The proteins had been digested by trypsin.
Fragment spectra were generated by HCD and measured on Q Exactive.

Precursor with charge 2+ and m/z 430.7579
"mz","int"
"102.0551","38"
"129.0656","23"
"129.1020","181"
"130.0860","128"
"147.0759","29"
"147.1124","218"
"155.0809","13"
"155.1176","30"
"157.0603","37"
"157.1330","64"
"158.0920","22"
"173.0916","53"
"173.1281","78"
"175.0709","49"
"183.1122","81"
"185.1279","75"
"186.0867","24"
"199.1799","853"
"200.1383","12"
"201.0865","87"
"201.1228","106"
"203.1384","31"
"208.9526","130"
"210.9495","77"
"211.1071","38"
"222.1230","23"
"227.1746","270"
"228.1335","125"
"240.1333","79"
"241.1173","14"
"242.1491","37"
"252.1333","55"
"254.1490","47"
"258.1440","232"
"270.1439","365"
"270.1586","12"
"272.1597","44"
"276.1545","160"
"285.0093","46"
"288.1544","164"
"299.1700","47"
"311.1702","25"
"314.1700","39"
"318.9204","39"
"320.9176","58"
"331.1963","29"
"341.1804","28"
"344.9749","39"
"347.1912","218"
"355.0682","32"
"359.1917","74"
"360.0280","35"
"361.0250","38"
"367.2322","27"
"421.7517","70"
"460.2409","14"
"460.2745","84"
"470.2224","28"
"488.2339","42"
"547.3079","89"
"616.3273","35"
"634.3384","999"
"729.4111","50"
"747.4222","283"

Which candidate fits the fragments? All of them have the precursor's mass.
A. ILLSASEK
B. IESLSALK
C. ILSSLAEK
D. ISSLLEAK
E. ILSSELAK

Answer: C
The number of matched b and y ions is 5 for A, 2 for B, 8 for C, 6 for D and 6 for E.

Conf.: very high, 99%
Peak annotations: y(1) (147.1124) | y(2) (276.1545) | y(3) (347.1912) | y(4) (460.2745) | y(5) (547.3079) | y(6) (634.3384) | y(7) (747.4222) | b(2) (227.1746) | y(1)-H2O (129.1020) | y(1)-NH3 (130.0860) | y(2)-H2O (258.1440) | y(6)-H2O (616.3273) | y(7)-H2O (729.4111) | a(2) (199.1799) | p-H2O^2+ (421.7517) | int(SS-CO) (147.0759) | int(SS-H2O) (157.0603) | int(LA-CO) (157.1330) | int(AE-CO) (173.0916) | int(LS-CO) (173.1281) | int(SS) (175.0709) | int(LS-H2O) (183.1122) | int(LA) (185.1279) | int(AE) (201.0865) | int(LS) (201.1228) | int(SLA-H2O) (254.1490) | int(LSS-H2O) (270.1439) | int(SLA) (272.1597) | int(LSS) (288.1544) | int(LAE) (314.1700) | int(SSLA) (359.1917) | E immonium (102.0551)